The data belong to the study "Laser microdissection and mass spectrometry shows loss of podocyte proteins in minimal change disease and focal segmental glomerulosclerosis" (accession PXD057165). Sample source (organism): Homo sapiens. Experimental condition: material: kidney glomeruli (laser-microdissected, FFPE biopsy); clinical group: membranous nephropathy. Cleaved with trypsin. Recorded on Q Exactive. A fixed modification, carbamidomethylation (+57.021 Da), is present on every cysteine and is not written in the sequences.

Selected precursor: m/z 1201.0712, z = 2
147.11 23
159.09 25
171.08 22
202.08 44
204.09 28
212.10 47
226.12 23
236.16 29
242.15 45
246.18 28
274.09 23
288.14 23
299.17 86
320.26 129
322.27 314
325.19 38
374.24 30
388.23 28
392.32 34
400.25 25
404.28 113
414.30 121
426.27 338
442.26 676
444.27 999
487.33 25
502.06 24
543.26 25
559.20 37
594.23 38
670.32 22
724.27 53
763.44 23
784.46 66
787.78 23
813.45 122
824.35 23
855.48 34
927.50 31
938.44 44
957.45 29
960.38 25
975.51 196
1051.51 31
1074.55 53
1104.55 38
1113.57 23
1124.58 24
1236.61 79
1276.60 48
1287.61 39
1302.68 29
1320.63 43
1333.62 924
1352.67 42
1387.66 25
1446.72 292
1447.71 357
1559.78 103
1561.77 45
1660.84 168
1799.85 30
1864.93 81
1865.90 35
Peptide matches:
1. SNMGFGFTIIGGDEPDEFLQVK (0.99)
Chemical formula: C108H161N25O35S; Protein: Membrane-associated guanylate kinase, WW and PDZ domain-containing protein 2 (MAGI2, Q86UL8); Position in protein: 432-453; Protein's organism: Homo sapiens; Measured neutral mass: 2400.128 Da
Annotation: y(1) = 147.11; y(2) = 246.18; y(3) = 374.24; y(4) = 487.33; y(6) = 763.44; y(8) = 975.51; y(9) = 1104.55; y(11) = 1276.60; y(12) = 1333.62; y(13) = 1446.72; y(14) = 1559.78; y(15) = 1660.84; y(17) = 1864.93; b(2) = 202.08; b(6) = 594.23; b(7)-NH3 = 724.27; b(8)-H2O = 824.35; b(10)-NH3 = 1051.51